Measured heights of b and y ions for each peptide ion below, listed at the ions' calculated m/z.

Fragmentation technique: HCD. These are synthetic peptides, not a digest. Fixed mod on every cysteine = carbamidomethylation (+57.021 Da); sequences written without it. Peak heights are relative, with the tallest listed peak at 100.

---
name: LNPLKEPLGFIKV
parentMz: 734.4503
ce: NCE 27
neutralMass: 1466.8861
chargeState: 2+
peakList:
  - [228.134, 18, "b_2"]
  - [246.181, 20, "y_2"]
  - [325.187, 6, "b_3"]
  - [359.265, 5, "y_3"]
  - [438.271, 4, "b_4"]
  - [453.276, 1, "b_8++"]
  - [506.334, 1, "y_4"]
  - [515.818, 4, "y_9++"]
  - [555.321, 2, "b_10++"]
  - [563.355, 3, "y_5"]
  - [566.366, 1, "b_5"]
  - [572.360, 2, "y_10++"]
  - [611.863, 4, "b_11++"]
  - [620.887, 100, "y_11++"]
  - [675.911, 1, "b_12++"]
  - [677.908, 11, "y_12++"]
  - [695.409, 7, "b_6"]
  - [773.492, 14, "y_7"]
  - [902.535, 12, "y_8"]
  - [905.545, 1, "b_8"]
  - [962.567, 1, "b_9"]
  - [1030.630, 12, "y_9"]
  - [1109.635, 8, "b_10"]
  - [1143.714, 3, "y_10"]
  - [1222.719, 11, "b_11"]
  - [1240.766, 18, "y_11"]

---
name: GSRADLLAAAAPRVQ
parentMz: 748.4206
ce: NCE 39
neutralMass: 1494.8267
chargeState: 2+
peakList:
  - [145.061, 11, "b_2"]
  - [147.076, 27, "y_1"]
  - [246.145, 17, "y_2"]
  - [301.162, 34, "b_3"]
  - [357.201, 2, "b_7++"]
  - [372.199, 7, "b_4"]
  - [392.719, 13, "b_8++"]
  - [402.246, 2, "y_3"]
  - [428.238, 10, "b_9++"]
  - [463.756, 4, "b_10++"]
  - [487.226, 100, "b_5"]
  - [499.299, 30, "y_4"]
  - [570.336, 19, "y_5"]
  - [600.310, 14, "b_6"]
  - [625.852, 56, "b_13++"]
  - [641.373, 26, "y_6"]
  - [675.386, 11, "b_14++"]
  - [676.394, 5, "y_13++"]
  - [712.410, 43, "y_7"]
  - [713.394, 18, "b_7"]
  - [719.910, 2, "y_14++"]
  - [783.447, 72, "y_8"]
  - [784.431, 37, "b_8"]
  - [855.468, 26, "b_9"]
  - [896.531, 46, "y_9"]
  - [926.505, 34, "b_10"]
  - [997.543, 46, "b_11"]
  - [1009.615, 54, "y_10"]
  - [1124.642, 20, "y_11"]
  - [1195.679, 24, "y_12"]

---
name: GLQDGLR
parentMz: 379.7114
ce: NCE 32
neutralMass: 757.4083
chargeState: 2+
peakList:
  - [171.113, 20, "b_2"]
  - [175.119, 39, "y_1"]
  - [230.629, 1, "y_4++"]
  - [288.203, 5, "y_2"]
  - [294.659, 1, "y_5++"]
  - [345.224, 100, "y_3"]
  - [414.198, 2, "b_4"]
  - [460.251, 51, "y_4"]
  - [588.310, 94, "y_5"]

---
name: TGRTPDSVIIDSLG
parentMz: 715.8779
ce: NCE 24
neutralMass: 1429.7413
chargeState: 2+
peakList:
  - [159.076, 1, "b_2"]
  - [189.123, 28, "y_2"]
  - [276.155, 15, "y_3"]
  - [315.178, 2, "b_3"]
  - [358.172, 1, "b_7++"]
  - [391.182, 16, "y_4"]
  - [407.706, 24, "b_8++"]
  - [416.225, 5, "b_4"]
  - [464.248, 81, "b_9++"]
  - [504.266, 20, "y_5"]
  - [520.790, 54, "b_10++"]
  - [578.304, 67, "b_11++"]
  - [617.350, 8, "y_6"]
  - [621.820, 100, "b_12++"]
  - [628.305, 8, "b_6"]
  - [678.362, 12, "b_13++"]
  - [814.405, 55, "b_8"]
  - [927.489, 89, "b_9"]
  - [1015.531, 1, "y_10"]
  - [1040.573, 41, "b_10"]
  - [1155.600, 21, "b_11"]
  - [1242.632, 24, "b_12"]

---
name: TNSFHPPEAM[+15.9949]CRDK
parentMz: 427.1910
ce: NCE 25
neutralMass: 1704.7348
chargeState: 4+
peakList:
  - [147.113, 12, "y_1"]
  - [216.098, 16, "b_2"]
  - [266.120, 1, "y_6+++"]
  - [342.659, 1, "b_6++"]
  - [373.836, 29, "y_9+++"]
  - [398.676, 10, "y_6++"]
  - [418.241, 3, "y_3"]
  - [419.522, 25, "y_10+++"]
  - [463.197, 2, "y_7++"]
  - [468.545, 4, "y_11+++"]
  - [497.555, 46, "y_12+++"]
  - [511.723, 23, "y_8++"]
  - [535.570, 27, "y_13+++"]
  - [560.250, 100, "y_9++"]
  - [564.743, 1, "b_10++"]
  - [578.271, 2, "y_4"]
  - [587.257, 2, "b_5"]
  - [628.779, 12, "y_10++"]
  - [702.313, 5, "y_11++"]
  - [725.307, 2, "y_5"]
  - [745.829, 3, "y_12++"]
  - [1022.439, 2, "y_8"]
  - [1119.492, 2, "y_9"]

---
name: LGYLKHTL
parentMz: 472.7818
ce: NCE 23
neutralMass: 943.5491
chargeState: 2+
peakList:
  - [132.102, 3, "y_1"]
  - [171.113, 12, "b_2"]
  - [233.150, 24, "y_2"]
  - [334.176, 18, "b_3"]
  - [356.711, 4, "b_6++"]
  - [370.208, 13, "y_3"]
  - [387.729, 39, "y_6++"]
  - [407.235, 59, "b_7++"]
  - [416.240, 100, "y_7++"]
  - [447.260, 5, "b_4"]
  - [498.303, 19, "y_4"]
  - [575.355, 4, "b_5"]
  - [611.388, 23, "y_5"]
  - [712.414, 9, "b_6"]
  - [774.451, 16, "y_6"]
  - [813.462, 8, "b_7"]
  - [831.472, 40, "y_7"]

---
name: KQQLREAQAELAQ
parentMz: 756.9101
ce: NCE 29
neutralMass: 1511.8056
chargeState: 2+
peakList:
  - [147.076, 100, "y_1"]
  - [218.114, 43, "y_2"]
  - [331.198, 7, "y_3"]
  - [491.775, 11, "b_8++"]
  - [527.294, 18, "b_9++"]
  - [591.815, 80, "b_10++"]
  - [648.357, 91, "b_11++"]
  - [683.875, 73, "b_12++"]
  - [692.863, 16, "y_12++"]
  - [982.543, 7, "b_8"]

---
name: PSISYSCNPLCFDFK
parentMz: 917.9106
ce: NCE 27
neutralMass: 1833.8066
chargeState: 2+
peakList:
  - [147.113, 13, "y_1"]
  - [185.092, 41, "b_2"]
  - [294.181, 47, "y_2"]
  - [298.176, 27, "b_3"]
  - [385.208, 28, "b_4"]
  - [409.208, 21, "y_3"]
  - [548.271, 11, "b_5"]
  - [556.277, 31, "y_4"]
  - [635.304, 8, "b_6"]
  - [644.278, 2, "y_10++"]
  - [716.307, 45, "y_5"]
  - [725.810, 3, "y_11++"]
  - [769.326, 6, "y_12++"]
  - [795.334, 3, "b_7"]
  - [825.868, 12, "y_13++"]
  - [829.391, 7, "y_6"]
  - [909.377, 33, "b_8"]
  - [926.444, 87, "y_7"]
  - [1040.487, 30, "y_8"]
  - [1119.514, 12, "b_10"]
  - [1200.518, 41, "y_9"]
  - [1279.545, 6, "b_11"]
  - [1287.550, 100, "y_10"]
  - [1450.613, 55, "y_11"]
  - [1537.645, 84, "y_12"]
  - [1541.640, 20, "b_13"]
  - [1650.729, 13, "y_13"]
  - [1737.761, 12, "y_14"]

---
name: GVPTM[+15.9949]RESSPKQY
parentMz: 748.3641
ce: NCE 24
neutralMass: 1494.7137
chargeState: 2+
peakList:
  - [157.097, 2, "b_2"]
  - [254.150, 1, "b_3"]
  - [310.140, 10, "y_2"]
  - [355.198, 1, "b_4"]
  - [438.235, 1, "y_3"]
  - [529.750, 1, "b_10++"]
  - [535.287, 14, "y_4"]
  - [571.269, 2, "y_9++"]
  - [593.798, 9, "b_11++"]
  - [621.793, 1, "y_10++"]
  - [622.320, 3, "y_5"]
  - [657.827, 48, "b_12++"]
  - [658.334, 18, "b_6"]
  - [670.319, 100, "y_11++"]
  - [709.352, 2, "y_6"]
  - [719.853, 1, "y_12++"]
  - [787.377, 2, "b_7"]
  - [874.409, 3, "b_8"]
  - [961.441, 11, "b_9"]
  - [994.495, 1, "y_8"]
  - [1141.531, 1, "y_9"]
  - [1186.589, 9, "b_11"]
  - [1242.578, 1, "y_10"]
  - [1339.631, 3, "y_11"]

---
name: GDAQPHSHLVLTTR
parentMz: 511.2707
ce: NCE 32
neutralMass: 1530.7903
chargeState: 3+
peakList:
  - [173.056, 12, "b_2"]
  - [175.119, 6, "y_1"]
  - [244.093, 17, "b_3"]
  - [245.653, 1, "y_4++"]
  - [276.167, 3, "y_2"]
  - [372.151, 1, "b_4"]
  - [377.214, 12, "y_3"]
  - [415.681, 7, "b_8++"]
  - [420.259, 4, "y_7++"]
  - [463.775, 8, "y_8++"]
  - [472.223, 4, "b_9++"]
  - [490.298, 36, "y_4"]
  - [532.304, 30, "y_9++"]
  - [580.830, 100, "y_10++"]
  - [589.367, 34, "y_5"]
  - [680.378, 9, "y_12++"]
  - [702.451, 20, "y_6"]
  - [830.354, 6, "b_8"]
  - [839.510, 23, "y_7"]
  - [926.542, 45, "y_8"]
  - [1063.601, 6, "y_9"]
  - [1160.653, 5, "y_10"]

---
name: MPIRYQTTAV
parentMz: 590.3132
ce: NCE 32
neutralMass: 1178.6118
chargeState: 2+
peakList:
  - [118.086, 66, "y_1"]
  - [189.123, 96, "y_2"]
  - [229.101, 10, "b_2"]
  - [290.171, 9, "y_3"]
  - [331.178, 1, "b_5++"]
  - [342.185, 15, "b_3"]
  - [391.219, 4, "y_4"]
  - [395.207, 24, "b_6++"]
  - [445.731, 28, "b_7++"]
  - [496.255, 11, "b_8++"]
  - [498.286, 28, "b_4"]
  - [524.793, 8, "y_9++"]
  - [531.774, 2, "b_9++"]
  - [661.349, 18, "b_5"]
  - [789.408, 70, "b_6"]
  - [838.442, 22, "y_7"]
  - [890.455, 56, "b_7"]
  - [951.526, 34, "y_8"]
  - [991.503, 60, "b_8"]
  - [1048.579, 100, "y_9"]
  - [1062.540, 47, "b_9"]

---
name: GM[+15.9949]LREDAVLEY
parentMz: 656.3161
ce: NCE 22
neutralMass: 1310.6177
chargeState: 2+
peakList:
  - [182.081, 35, "y_1"]
  - [311.124, 18, "y_2"]
  - [424.208, 19, "y_3"]
  - [444.716, 15, "b_8++"]
  - [501.258, 35, "b_9++"]
  - [565.779, 60, "b_10++"]
  - [627.805, 3, "y_10++"]
  - [789.356, 12, "b_7"]
  - [888.424, 100, "b_8"]
  - [1001.508, 84, "b_9"]
  - [1130.551, 31, "b_10"]

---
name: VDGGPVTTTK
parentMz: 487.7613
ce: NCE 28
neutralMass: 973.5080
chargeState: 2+
peakList:
  - [147.113, 9, "y_1"]
  - [215.103, 37, "b_2"]
  - [248.160, 3, "y_2"]
  - [272.124, 5, "b_3"]
  - [323.692, 13, "y_6++"]
  - [329.146, 2, "b_4"]
  - [349.208, 5, "y_3"]
  - [352.203, 2, "y_7++"]
  - [380.714, 1, "y_8++"]
  - [450.256, 15, "y_4"]
  - [549.324, 2, "y_5"]
  - [646.377, 35, "y_6"]
  - [703.398, 12, "y_7"]
  - [760.420, 100, "y_8"]
  - [875.447, 86, "y_9"]

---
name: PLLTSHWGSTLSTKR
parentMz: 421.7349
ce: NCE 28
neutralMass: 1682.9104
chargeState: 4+
peakList:
  - [175.119, 32, "y_1"]
  - [211.144, 44, "b_2"]
  - [246.150, 26, "y_4++"]
  - [302.692, 14, "y_5++"]
  - [324.228, 8, "b_3"]
  - [325.187, 16, "b_6++"]
  - [345.858, 9, "y_9+++"]
  - [391.544, 15, "y_10+++"]
  - [396.732, 15, "y_7++"]
  - [404.262, 30, "y_3"]
  - [418.227, 9, "b_7++"]
  - [425.243, 35, "y_8++"]
  - [446.737, 8, "b_8++"]
  - [454.237, 28, "y_12+++"]
  - [490.253, 11, "b_9++"]
  - [491.294, 100, "y_4"]
  - [491.932, 84, "y_13+++"]
  - [518.283, 60, "y_9++"]
  - [529.626, 26, "y_14+++"]
  - [540.777, 15, "b_10++"]
  - [586.812, 18, "y_10++"]
  - [604.378, 21, "y_5"]
  - [630.328, 31, "y_11++"]
  - [680.852, 64, "y_12++"]
  - [737.394, 23, "y_13++"]
  - [849.479, 19, "y_8"]
  - [1035.558, 11, "y_9"]